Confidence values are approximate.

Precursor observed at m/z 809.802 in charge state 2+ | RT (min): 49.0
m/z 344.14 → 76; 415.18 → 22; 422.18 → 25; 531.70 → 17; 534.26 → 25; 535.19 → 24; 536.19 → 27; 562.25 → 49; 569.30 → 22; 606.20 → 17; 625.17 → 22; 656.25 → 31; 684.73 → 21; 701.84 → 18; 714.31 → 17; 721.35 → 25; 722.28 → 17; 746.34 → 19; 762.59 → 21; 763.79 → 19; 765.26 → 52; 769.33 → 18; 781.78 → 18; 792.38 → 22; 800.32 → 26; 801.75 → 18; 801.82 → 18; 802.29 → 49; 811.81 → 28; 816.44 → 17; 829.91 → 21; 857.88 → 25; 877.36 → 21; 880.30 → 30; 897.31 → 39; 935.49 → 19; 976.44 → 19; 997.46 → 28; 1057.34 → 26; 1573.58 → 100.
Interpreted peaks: 344.14 is b3, 562.25 is b5, 897.31 is y7, 880.30 is y7-NH3, 1057.34 is y8, 535.19 is y4, 415.18 is b4, 722.28 is b6
Interpretation: DIDAFC(+57.02)C(+57.02)TTNQC(+57.02)N, probable, 90%
Modified residues: carbamidomethylation on C6, carbamidomethylation on C7 and carbamidomethylation on C12
Formula: C62H95N19O26S3
Theoretical neutral mass: 1617.5858 Da
Backbone bonds with an ion: 5 of 12

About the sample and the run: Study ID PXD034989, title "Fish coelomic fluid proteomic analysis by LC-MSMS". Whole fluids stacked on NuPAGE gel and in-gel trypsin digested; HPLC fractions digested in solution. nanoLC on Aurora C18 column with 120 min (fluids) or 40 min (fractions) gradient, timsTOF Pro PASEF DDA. Digestion: trypsin. These spectra were measured on timsTOF Pro.